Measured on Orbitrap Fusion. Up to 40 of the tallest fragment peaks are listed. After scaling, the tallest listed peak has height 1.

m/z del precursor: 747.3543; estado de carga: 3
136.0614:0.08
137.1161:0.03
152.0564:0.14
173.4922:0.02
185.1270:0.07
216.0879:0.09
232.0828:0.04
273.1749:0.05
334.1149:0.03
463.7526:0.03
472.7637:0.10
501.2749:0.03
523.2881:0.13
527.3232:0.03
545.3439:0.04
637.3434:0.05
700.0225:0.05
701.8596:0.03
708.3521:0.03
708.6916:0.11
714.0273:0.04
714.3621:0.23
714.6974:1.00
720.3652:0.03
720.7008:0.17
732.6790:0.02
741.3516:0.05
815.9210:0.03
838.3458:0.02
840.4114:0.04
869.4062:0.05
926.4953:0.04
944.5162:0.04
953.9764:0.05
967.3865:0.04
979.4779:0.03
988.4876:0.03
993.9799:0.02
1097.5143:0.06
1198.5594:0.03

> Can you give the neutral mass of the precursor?
In daltons, 2239.041, from (m/z − 1.00728) × 3.

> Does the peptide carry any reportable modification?
Yes. To report: a heavy SILAC label on R1, phosphorylation on S2, a heavy SILAC label on R17 and a heavy SILAC label on R18.

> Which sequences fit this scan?
* R[+10.0083]S[+79.9663]FEVEEVETPNSTPPR[+10.0083]R[+10.0083] - firm, 99%

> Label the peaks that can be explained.
185.1270 is y1, 545.3439 is y4, 273.1749 is y4 2+, 944.5162 is y8, 472.7637 is y8 2+, 523.2881 is y9 2+, 637.3434 is y11 2+, 701.8596 is y12 2+, 815.9210 is y14 2+, 953.9764 is y16 2+, 334.1149 is b2, 838.3458 is b6, 967.3865 is b7, 463.7526 is y8-H2O 2+, 988.4876 is y17-H3PO4 2+, 869.4062 is b7-H3PO4, 1097.5143 is b9-H3PO4, 1198.5594 is b10-H3PO4, 979.4779 is b17-H3PO4 2+, 714.6974 is parent-H3PO4 3+, 741.3516 is parent-H2O 3+

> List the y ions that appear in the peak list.
y1, y4, y8, y9, y11, y12, y14 and y16.

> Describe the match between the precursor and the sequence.
We calculate m/z 747.3544, so the error is -0.1 ppm.

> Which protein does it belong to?
Septin-9 (SEPTIN9, Q9UHD8), residues 29 to 46.